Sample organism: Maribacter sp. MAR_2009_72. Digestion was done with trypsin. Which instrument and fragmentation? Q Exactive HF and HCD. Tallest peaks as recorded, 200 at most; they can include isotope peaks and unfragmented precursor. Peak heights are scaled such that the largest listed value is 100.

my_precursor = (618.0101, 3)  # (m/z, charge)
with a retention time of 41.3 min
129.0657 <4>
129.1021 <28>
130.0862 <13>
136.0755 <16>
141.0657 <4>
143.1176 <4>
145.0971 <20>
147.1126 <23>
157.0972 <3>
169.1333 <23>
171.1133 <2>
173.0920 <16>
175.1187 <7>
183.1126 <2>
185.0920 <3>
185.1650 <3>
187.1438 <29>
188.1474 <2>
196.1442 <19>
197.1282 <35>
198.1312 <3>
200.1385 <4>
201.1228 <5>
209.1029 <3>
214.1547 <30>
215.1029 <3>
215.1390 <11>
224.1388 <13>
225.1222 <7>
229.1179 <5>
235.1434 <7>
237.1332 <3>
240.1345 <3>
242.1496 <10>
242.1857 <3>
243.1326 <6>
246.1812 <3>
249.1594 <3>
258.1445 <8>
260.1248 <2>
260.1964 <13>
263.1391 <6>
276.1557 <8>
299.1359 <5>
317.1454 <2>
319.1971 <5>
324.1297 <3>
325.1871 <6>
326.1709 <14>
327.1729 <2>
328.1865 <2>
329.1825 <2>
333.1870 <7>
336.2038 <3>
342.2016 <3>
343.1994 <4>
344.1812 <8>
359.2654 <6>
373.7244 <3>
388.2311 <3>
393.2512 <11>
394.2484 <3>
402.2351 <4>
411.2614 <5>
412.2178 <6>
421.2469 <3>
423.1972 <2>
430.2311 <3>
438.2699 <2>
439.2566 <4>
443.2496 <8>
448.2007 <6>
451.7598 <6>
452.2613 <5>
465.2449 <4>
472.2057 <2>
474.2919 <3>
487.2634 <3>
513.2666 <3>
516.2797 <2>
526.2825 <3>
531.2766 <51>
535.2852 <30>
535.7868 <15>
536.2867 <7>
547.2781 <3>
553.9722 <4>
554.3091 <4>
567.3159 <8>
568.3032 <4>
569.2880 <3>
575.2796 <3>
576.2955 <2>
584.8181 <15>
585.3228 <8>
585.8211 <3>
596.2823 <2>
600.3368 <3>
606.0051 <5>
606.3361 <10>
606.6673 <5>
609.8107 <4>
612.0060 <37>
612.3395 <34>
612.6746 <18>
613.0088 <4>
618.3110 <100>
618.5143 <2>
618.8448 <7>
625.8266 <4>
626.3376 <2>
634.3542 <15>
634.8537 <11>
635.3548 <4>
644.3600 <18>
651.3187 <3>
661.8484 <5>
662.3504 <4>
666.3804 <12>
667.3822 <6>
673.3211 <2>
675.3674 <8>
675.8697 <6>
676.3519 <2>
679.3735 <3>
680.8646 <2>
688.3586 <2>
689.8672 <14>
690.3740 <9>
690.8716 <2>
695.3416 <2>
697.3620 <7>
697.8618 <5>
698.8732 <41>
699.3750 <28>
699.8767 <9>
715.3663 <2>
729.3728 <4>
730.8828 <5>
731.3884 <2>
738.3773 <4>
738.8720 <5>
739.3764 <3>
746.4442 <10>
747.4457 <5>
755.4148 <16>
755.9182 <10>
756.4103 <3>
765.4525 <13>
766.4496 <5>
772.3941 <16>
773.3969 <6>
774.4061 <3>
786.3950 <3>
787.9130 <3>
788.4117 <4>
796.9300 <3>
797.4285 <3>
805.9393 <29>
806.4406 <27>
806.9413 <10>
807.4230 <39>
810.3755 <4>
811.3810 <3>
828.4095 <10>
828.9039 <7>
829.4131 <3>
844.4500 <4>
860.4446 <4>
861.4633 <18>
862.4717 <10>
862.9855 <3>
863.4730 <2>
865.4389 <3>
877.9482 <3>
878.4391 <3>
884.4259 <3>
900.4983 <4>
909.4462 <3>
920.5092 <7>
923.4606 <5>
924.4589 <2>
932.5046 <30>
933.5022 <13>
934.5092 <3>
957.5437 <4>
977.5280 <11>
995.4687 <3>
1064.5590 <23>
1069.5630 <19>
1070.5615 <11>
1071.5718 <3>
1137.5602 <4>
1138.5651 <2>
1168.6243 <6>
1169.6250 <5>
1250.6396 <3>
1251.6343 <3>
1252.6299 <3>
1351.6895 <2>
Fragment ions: y(13)++ (698.8732); precursor-H2O+++ (612.0060); internal-LT-H2O (197.1282); precursor-H2O+++ isotope (612.3395); y(10)++ (535.2852); a(2) (214.1547); y(9) (932.5046); y(15)++ (805.9393); internal-LT-CO (187.1438); y(13)++ isotope (699.3750); y(1)-H2O (129.1021); y(15)++ isotope (806.4406); y(1) (147.1126); y(10) (1069.5630); precursor-H2O+++ 2nd isotope (612.6746); y(8) (861.4633); y(14)++ (755.4148); y(12)++ (634.3542); y(10)++ isotope (535.7868); y(11)++ (584.8181); b(13)++ (689.8672); b(3)-NH3 (326.1709); y(9) isotope (933.5022); y(1)-NH3 (130.0862); y(2) (260.1964); b(2)-H2O (224.1388); b(7)-H2O (765.4525); b(6)-H2O (666.3804); y(10) isotope (1070.5615); internal-LT (215.1390); y(12)++ isotope (634.8537); y(14)++ isotope (755.9182); y(15)++ 2nd isotope (806.9413); y(7) (746.4442); b(2) (242.1496); y(8) isotope (862.4717); b(13)++ isotope (690.3740); y(13)++ 2nd isotope (699.8767); y(11)++ isotope (585.3228); internal-TIE (344.1812); b(5)-H2O (567.3159); internal-TIEV (443.2496); b(2)-NH3 (225.1222); y(10)++ 2nd isotope (536.2867); b(8) (920.5092); y(3) (359.2654); b(8)-H2O++ (451.7598); y(11) (1168.6243); internal-IE (243.1326); b(3)-H2O (325.1871); b(6)-H2O isotope (667.3822); b(7)-H2O isotope (766.4496); b(8)-H2O++ isotope (452.2613); internal-EV (229.1179); y(7) isotope (747.4457); internal-EV-CO (201.1228); y(11) isotope (1169.6250); b(14)-NH3++ (738.8720); b(3) (343.1994); precursor-H2O+++ 3rd isotope (613.0088); b(4)-NH3 (439.2566); b(5)-NH3 (568.3032); b(12)++ (625.8266); b(15)-NH3++ (788.4117); internal-EVVH (465.2449); b(14)-H2O++ (738.3773); y(12)++ 2nd isotope (635.3548); b(15)-H2O++ (787.9130); internal-VH (237.1332); y(10)-H2O++ (526.2825); y(4) (474.2919); b(12) 2nd isotope (1252.6299); internal-HA (209.1029); b(12) (1250.6396); y(10) 2nd isotope (1071.5718); y(2)-H2O (242.1857); internal-LT-H2O isotope (198.1312); y(9) 2nd isotope (934.5092); internal-IEV (342.2016); internal-DV (215.1029); y(6)-H2O++ (336.2038); internal-HAD (324.1297); b(14)-NH3++ isotope (739.3764); y(7)++ (373.7244); b(12) isotope (1251.6343); y(11)++ 2nd isotope (585.8211); internal-EVV (328.1865); b(13)-H2O++ (680.8646); internal-VHAD (423.1972); y(8) 2nd isotope (863.4730); b(3)-NH3 isotope (327.1729); internal-LT-CO isotope (188.1474); b(4)-H2O (438.2699); b(13)++ 2nd isotope (690.8716)
Sequence: QLTIEVVHADGSKDVIK 0.99
Mods: none
Formula: C81H138N22O27
Precursor mass error: -0.9 ppm
Intensity explained: 57%
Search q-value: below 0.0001
Order taken from the database: Q1-L2, G11-S12
Probable co-eluting peptide: TASGLYIPDTAK [z=2] - b(2) (173.0920); b(3) (260.1248); b(4) (317.1454); y(3) (319.1971); b(5) (430.2311); y(5) (531.2766); y(6) (644.3600); y(7) (807.4230); y(9) (977.5280); y(10) (1064.5590)